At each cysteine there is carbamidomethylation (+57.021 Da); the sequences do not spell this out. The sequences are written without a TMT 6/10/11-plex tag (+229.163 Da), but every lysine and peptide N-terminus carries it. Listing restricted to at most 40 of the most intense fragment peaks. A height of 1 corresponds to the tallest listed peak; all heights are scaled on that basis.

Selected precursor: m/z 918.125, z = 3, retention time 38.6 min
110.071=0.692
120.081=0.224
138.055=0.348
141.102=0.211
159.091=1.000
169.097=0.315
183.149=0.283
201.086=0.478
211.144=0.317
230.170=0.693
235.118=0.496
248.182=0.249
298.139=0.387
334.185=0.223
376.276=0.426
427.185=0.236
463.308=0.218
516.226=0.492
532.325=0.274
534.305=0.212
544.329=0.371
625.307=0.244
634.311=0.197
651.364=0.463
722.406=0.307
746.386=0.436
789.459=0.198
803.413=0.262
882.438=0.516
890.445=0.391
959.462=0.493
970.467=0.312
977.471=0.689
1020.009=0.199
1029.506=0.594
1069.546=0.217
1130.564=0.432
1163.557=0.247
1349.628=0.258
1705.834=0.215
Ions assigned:
y5+: 516.226
b4+: 544.329
b6+: 746.386
b7+: 803.413
b8+: 890.445
b9+: 977.471
b10+: 1163.557
b12+: 1349.628
b16+: 1705.834
b18++: 970.467
b19++: 1020.009
b20++: 1069.546
y2-H2O+: 201.086
y11-H2O+: 1130.564
b9-H2O+: 959.462
int PA-CO: 141.102
int PA: 169.097
int PH: 235.118
int PAE: 298.139
int PAEE: 427.185
int PHVVV: 532.325
Imm-H: 110.071
Imm-W: 159.091
cleaved tag: 230.170
Assignment: SVGASDGSSWEGVGVTPHVVVPAEEA 90%
Modifications: only the fixed ones; Calculated mass: 2751.3554 Da; Bonds covered: 12 of 25; Organism: Homo sapiens; Residues the ladder does not order: S1-A4, S5-D6, E11-G12, V13-T16, P17-H18, P22-A26

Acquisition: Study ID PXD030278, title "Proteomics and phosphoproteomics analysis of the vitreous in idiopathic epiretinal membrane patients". The origin of the sample is Homo sapiens. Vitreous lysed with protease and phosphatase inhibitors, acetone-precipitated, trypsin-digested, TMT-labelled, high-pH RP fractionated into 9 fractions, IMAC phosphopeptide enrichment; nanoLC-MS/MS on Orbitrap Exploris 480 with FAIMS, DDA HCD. Conditions of this sample: material: vitreous humor. Protease used: trypsin. For these measurements the instrument was Orbitrap Exploris 480 and fragmentation was done by HCD.